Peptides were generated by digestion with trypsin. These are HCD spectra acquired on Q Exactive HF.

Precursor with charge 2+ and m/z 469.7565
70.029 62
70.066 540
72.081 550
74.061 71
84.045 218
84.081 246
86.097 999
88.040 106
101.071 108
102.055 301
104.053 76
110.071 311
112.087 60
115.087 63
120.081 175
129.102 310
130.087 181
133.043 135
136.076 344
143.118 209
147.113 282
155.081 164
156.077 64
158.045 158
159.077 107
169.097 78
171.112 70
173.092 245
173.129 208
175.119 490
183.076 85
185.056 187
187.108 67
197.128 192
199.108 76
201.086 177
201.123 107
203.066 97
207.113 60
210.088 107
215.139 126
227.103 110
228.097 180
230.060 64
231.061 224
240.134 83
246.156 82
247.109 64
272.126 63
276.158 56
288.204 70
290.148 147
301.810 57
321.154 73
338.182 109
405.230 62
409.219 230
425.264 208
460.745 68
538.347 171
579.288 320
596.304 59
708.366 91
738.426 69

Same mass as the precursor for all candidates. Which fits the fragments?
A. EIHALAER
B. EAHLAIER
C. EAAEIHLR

Answer: C (EAAEIHLR). Count of matched b and y ions: 2 for A, 4 for B and 8 for C.

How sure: confident
Assigned peaks: 84.05 (E-H2O immonium), 86.10 (L/I immonium), 102.06 (a1), 110.07 (H immonium), 112.09 (R-NH3 immonium), 173.09 (a2), 175.12 (y1), 183.08 (b2-H2O), 201.09 (b2), 272.13 (b3), 288.20 (y2), 405.23 (y7²⁺), 425.26 (y3), 460.75 (p-H2O²⁺), 538.35 (y4), 738.43 (y6)